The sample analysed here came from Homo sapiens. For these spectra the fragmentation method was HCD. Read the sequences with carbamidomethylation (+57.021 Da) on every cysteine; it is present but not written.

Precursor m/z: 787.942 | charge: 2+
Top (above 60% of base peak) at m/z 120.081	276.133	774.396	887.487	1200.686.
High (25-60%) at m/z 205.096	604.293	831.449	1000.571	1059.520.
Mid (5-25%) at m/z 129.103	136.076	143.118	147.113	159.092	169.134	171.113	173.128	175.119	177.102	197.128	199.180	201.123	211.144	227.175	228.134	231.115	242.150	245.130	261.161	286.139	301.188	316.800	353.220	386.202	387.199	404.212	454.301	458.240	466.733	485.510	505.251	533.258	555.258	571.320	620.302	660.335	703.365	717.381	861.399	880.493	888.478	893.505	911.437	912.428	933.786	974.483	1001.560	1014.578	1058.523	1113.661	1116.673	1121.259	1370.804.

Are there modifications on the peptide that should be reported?
Negative.

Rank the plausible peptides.
- GFAVSLLLGLAEQEK, probability 0.99

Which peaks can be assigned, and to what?
120.08	Imm-F
129.10	y1-H2O
143.12	internal AV-CO
147.11	y1
171.11	internal AV
173.13	internal SL-CO
177.10	a2
199.18	internal LL-CO
201.12	internal SL
205.10	b2
227.18	internal LL
242.15	internal GLA
276.13	b3
386.20	y3-H2O
404.21	y3
533.26	y4
604.29	y5
717.38	y6
774.40	y7
887.49	y8
1000.57	y9
1113.66	y10
1200.69	y11
1370.80	y13